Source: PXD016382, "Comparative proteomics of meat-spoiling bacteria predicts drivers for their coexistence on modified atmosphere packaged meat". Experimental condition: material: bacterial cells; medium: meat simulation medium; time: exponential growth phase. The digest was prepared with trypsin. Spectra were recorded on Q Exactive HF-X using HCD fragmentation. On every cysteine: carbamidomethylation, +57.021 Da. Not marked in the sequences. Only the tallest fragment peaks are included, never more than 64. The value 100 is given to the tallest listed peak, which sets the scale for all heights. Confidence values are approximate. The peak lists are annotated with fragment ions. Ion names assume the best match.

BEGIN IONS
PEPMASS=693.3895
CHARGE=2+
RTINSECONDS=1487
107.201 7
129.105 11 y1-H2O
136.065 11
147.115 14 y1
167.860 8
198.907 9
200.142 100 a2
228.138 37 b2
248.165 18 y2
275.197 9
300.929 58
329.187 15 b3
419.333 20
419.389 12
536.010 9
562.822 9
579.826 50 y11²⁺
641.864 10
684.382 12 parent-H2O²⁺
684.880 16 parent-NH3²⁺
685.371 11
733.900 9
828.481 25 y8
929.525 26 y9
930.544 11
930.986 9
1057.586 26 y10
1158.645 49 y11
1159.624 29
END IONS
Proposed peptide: NITQTGNRPGVTK 99%
Mods: none
Calculated monoisotopic mass: 1384.7423 Da
Precursor mass error: +16.0 ppm
Share of listed intensity explained: 63%
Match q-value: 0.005
Precursor neutral mass: 1384.764 Da
Order not shown by the fragments: N1-I2, G6-V11